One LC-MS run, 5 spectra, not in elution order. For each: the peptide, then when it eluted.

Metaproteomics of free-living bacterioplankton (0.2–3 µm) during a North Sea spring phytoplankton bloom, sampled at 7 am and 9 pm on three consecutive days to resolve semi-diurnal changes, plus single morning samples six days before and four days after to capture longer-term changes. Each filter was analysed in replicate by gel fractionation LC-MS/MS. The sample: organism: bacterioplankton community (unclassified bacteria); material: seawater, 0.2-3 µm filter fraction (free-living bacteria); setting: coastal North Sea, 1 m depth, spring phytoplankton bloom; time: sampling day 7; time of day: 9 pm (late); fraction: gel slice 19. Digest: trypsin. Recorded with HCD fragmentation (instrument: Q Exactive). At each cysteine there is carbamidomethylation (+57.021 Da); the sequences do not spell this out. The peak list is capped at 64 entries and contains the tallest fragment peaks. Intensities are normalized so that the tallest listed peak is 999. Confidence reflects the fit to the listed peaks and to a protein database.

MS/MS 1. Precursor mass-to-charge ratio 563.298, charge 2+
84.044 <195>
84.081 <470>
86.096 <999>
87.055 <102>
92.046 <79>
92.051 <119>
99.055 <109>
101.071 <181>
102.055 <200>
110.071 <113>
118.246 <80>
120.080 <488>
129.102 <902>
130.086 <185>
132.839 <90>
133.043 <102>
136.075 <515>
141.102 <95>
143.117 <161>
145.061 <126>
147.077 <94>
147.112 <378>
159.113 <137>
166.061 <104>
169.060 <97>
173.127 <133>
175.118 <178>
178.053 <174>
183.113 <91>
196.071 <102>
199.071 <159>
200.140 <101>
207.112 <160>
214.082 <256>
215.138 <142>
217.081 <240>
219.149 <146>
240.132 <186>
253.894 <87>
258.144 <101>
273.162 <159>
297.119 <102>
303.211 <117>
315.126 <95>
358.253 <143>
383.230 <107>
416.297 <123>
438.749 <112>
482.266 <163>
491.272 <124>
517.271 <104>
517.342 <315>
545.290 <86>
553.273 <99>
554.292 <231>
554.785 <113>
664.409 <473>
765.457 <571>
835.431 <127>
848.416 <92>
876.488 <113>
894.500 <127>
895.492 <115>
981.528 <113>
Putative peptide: GSSETFTIRK
Certainty: 0.99
Fragment ions: 84.044 (immonium E-H2O), 84.081 (immonium K-NH3), 86.096 (immonium L/I), 102.055 (immonium E), 120.080 (immonium F), 129.102 (y1-H2O), 130.086 (y1-NH3), 145.061 (b2), 147.112 (y1), 199.071 (internal-SE-H2O), 214.082 (b3-H2O), 215.138 (internal-TI), 217.081 (internal-SE), 303.211 (y2), 383.230 (y6++), 416.297 (y3), 438.749 (y7-H2O++), 482.266 (y8-H2O++), 491.272 (y8++), 517.342 (y4), 554.292 (prec-H2O++), 554.785 (prec-NH3++), 664.409 (y5), 765.457 (y6), 876.488 (y7-H2O), 894.500 (y7), 981.528 (y8)
RT (min): 38.4

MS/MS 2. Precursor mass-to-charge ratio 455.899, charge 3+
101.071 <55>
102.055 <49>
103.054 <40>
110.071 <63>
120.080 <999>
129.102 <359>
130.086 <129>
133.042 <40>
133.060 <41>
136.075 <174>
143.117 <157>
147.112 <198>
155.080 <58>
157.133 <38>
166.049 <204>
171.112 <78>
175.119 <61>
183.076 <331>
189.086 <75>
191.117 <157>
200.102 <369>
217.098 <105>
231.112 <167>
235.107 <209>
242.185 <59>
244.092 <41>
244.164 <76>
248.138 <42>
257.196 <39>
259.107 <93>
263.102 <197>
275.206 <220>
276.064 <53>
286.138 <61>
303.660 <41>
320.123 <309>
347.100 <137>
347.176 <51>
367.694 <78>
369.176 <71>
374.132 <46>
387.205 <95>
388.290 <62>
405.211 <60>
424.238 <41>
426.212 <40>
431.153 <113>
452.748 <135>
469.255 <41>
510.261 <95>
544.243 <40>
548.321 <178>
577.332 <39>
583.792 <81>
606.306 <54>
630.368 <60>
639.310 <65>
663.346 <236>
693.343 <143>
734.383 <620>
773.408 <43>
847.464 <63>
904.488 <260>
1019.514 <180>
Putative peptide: AQFN(+0.98)GLADCLKK
Certainty: 0.99
Fragment ions: 101.071 (immonium Q), 120.080 (immonium F), 129.102 (y1-H2O), 130.086 (y1-NH3), 133.042 (immonium C(cam)), 143.117 (internal-GL-CO), 147.112 (y1), 171.112 (internal-GL), 183.076 (b2-NH3), 200.102 (b2), 235.107 (internal-FN(+0.98)-CO), 242.185 (internal-LK), 257.196 (y2-H2O), 263.102 (internal-FN(+0.98)), 275.206 (y2), 276.064 (internal-DC), 286.138 (internal-N(+0.98)GL), 320.123 (internal-FN(+0.98)G), 347.100 (internal-ADC), 367.694 (y6++), 388.290 (y3), 424.238 (y7++), 452.748 (y8++), 510.261 (y9++), 548.321 (y4), 583.792 (y10++), 639.310 (y11-NH3++), 663.346 (y5), 734.383 (y6), 847.464 (y7), 904.488 (y8), 1019.514 (y9)
RT (min): 63.5

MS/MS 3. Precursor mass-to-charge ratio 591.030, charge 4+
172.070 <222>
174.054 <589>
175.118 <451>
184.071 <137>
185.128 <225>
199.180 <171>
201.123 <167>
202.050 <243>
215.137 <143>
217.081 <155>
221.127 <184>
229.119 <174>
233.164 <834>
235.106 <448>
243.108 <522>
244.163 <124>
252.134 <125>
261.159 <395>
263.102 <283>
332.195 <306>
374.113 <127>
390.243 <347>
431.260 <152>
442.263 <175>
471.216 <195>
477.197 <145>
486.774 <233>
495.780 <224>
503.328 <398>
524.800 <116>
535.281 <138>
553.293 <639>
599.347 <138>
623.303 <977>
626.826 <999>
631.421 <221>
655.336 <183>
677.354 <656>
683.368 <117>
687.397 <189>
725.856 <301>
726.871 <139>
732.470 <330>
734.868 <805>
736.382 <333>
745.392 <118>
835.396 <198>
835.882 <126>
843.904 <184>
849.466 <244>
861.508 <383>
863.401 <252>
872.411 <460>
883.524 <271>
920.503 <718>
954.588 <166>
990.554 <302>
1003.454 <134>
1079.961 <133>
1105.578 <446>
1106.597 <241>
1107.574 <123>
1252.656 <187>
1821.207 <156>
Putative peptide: NGALDFGW(+31.99)DTFDEETKLSKR
Certainty: 0.90
Fragment ions: 172.070 (b2), 175.118 (y1), 185.128 (internal-AL), 201.123 (internal-LS), 217.081 (internal-DT), 229.119 (internal-LD), 235.106 (internal-DF-CO), 243.108 (b3), 263.102 (internal-DF), 390.243 (y3), 431.260 (y7++), 471.216 (b5), 486.774 (y8-H2O++), 495.780 (y8++), 503.328 (y4), 553.293 (y9++), 626.826 (y10++), 631.421 (y5), 677.354 (y11++), 725.856 (y12-H2O++), 732.470 (y6), 734.868 (y12++), 843.904 (y13++), 861.508 (y7), 863.401 (y14-H2O++), 872.411 (y14++), 990.554 (y8), 1003.454 (y16++), 1105.578 (y9), 1252.656 (y10)
RT (min): 94.8

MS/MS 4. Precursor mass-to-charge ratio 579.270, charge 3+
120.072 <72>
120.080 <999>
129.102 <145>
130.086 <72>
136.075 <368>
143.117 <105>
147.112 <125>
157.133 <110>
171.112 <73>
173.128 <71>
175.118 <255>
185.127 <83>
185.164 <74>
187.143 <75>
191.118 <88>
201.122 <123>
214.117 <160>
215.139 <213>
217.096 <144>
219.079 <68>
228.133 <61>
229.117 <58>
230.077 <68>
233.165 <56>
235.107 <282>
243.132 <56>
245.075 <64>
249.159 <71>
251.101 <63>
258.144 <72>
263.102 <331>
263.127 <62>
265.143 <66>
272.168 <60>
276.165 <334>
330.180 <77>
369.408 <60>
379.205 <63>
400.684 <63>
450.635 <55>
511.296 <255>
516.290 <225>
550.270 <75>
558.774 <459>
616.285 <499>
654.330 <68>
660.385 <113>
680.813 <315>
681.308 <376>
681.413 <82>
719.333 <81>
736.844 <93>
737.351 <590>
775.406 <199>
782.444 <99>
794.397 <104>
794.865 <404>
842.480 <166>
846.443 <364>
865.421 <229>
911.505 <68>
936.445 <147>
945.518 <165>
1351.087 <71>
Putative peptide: FDLEDYAGTYRETR
Certainty: 0.99
Fragment ions: 120.080 (immonium F), 136.075 (immonium Y), 175.118 (y1), 201.122 (internal-DL-CO), 215.139 (internal-LE-CO), 229.117 (internal-DL), 235.107 (a2), 243.132 (internal-LE), 245.075 (internal-ED), 263.102 (b2), 276.165 (y2), 558.774 (y9++), 616.285 (y10++), 680.813 (y11++), 681.308 (y11++ isotope), 737.351 (y12++), 794.865 (y13++), 865.421 (y7-NH3), 936.445 (y8-NH3)
RT (min): 82.2

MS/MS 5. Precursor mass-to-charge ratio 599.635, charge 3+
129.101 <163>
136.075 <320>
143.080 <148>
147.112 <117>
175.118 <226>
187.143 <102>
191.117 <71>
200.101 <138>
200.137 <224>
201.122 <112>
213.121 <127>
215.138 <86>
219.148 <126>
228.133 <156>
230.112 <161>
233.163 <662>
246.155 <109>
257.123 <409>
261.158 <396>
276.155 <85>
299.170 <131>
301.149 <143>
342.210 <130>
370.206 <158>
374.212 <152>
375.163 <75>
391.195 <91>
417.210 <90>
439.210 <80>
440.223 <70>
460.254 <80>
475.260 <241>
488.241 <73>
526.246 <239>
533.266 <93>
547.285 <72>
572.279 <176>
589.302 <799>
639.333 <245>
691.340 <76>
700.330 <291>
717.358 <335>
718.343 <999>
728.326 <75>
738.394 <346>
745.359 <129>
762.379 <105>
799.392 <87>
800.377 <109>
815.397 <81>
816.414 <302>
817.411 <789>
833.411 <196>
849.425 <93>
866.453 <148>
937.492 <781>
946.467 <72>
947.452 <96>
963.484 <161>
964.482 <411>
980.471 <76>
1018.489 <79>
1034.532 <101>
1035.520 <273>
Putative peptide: AANLYTQAFVQ(+0.98)NTQAR
Certainty: 0.98
Fragment ions: 136.075 (immonium Y), 143.080 (b2), 175.118 (y1), 200.101 (internal-QA), 200.137 (internal-NL-CO), 228.133 (internal-NL), 230.112 (internal-TQ), 246.155 (y2), 257.123 (b3), 299.170 (internal-ANL), 301.149 (internal-TQA), 342.210 (a4), 370.206 (b4), 374.212 (y3), 391.195 (internal-NLY), 475.260 (y4), 533.266 (b5), 572.279 (y5-NH3), 589.302 (y5), 700.330 (y6-H2O), 718.343 (y6), 762.379 (b7), 815.397 (b8-H2O), 817.411 (y7), 833.411 (b8), 946.467 (y8-H2O), 947.452 (y8-NH3), 964.482 (y8), 980.471 (b9), 1018.489 (y9-NH3), 1035.520 (y9)
RT (min): 75.5